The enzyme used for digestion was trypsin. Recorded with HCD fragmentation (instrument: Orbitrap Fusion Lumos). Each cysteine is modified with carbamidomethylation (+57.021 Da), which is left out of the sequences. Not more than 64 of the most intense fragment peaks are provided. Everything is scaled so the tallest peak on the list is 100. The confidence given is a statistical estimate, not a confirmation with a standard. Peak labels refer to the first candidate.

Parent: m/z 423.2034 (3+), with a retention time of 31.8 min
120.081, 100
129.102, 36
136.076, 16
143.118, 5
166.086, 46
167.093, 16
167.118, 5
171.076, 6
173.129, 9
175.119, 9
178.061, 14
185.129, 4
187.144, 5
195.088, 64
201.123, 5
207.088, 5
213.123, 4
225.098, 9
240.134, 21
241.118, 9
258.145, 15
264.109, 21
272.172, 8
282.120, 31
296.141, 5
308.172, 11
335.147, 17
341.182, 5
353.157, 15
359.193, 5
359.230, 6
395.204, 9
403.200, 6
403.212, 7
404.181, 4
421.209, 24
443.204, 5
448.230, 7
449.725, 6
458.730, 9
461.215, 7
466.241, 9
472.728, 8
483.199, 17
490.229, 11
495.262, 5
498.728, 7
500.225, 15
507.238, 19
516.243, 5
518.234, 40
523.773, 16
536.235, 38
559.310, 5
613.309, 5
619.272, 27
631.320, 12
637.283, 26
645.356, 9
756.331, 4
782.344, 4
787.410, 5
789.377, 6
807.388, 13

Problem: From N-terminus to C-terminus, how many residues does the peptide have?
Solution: 11 residues long.

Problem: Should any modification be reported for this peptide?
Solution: No, there is none to report.

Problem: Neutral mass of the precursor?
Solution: 1266.588 Da, obtained as 3 × (m/z − 1.00728).

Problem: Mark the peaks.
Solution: y1 at 166.086, y4 at 461.215, y5 at 518.234, y6 at 631.320, b2 at 258.145, b3 at 421.209, b4 at 536.235, b5 at 637.283, b7 at 807.388, b8++ at 472.728, b9++ at 516.243, y4-H2O at 443.204, y5-H2O at 500.225, y6-H2O at 613.309, b2-H2O at 240.134, b2-NH3 at 241.118, b3-H2O at 403.200, b3-NH3 at 404.181, b5-H2O at 619.272, b7-H2O at 789.377, b9-H2O++ at 507.238, internal GH-CO at 167.093, internal GH at 195.088, internal HS-H2O at 207.088, internal HS at 225.098, internal GHS-H2O at 264.109, internal GHS at 282.120, internal LGH at 308.172, internal GHSA at 353.157, internal LGHS at 395.204, imm F at 120.081, imm Y at 136.076

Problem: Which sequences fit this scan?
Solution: KEYDTLGHSAF
Estimated probability: 99%
Alternative assignments: none found

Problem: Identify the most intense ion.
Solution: The signal at m/z 120.081 corresponds to imm F, namely the immonium ion of phenylalanine.